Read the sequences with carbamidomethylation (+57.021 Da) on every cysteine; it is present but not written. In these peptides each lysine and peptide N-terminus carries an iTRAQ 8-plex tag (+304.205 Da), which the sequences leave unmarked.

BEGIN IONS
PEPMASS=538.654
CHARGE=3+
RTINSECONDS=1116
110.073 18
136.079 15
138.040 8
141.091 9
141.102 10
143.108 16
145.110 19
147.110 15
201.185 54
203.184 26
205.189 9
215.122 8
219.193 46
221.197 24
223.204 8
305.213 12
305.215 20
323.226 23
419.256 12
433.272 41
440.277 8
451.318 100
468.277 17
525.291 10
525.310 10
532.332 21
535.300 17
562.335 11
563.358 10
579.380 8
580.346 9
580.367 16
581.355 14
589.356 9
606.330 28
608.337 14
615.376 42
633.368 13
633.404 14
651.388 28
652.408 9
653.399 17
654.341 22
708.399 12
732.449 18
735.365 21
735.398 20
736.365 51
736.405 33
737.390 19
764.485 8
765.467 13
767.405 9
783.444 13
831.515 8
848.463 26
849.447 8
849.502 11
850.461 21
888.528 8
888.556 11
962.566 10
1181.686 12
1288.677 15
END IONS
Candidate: QVTVVGFQK [90%]
Mods: only the fixed ones
Backbone bonds with an ion: 7 of 8
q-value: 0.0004
Observed mass: 1612.940 Da
Ions assigned:
m/z 305.213: cleaved tag
m/z 433.272: b1
m/z 451.318: y1
m/z 532.332: b2
m/z 579.380: y2
m/z 615.376: b3-H2O
m/z 732.449: b4
m/z 831.515: b5
m/z 888.556: b6

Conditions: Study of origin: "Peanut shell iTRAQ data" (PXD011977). The analysed material came from Arachis hypogaea. Sample details: run type: fraction series; material: shell; extract: high-pH reversed-phase peptide fraction; itraq channels: mixed treatment conditions. The sample was digested using trypsin. MS used: TripleTOF 5600.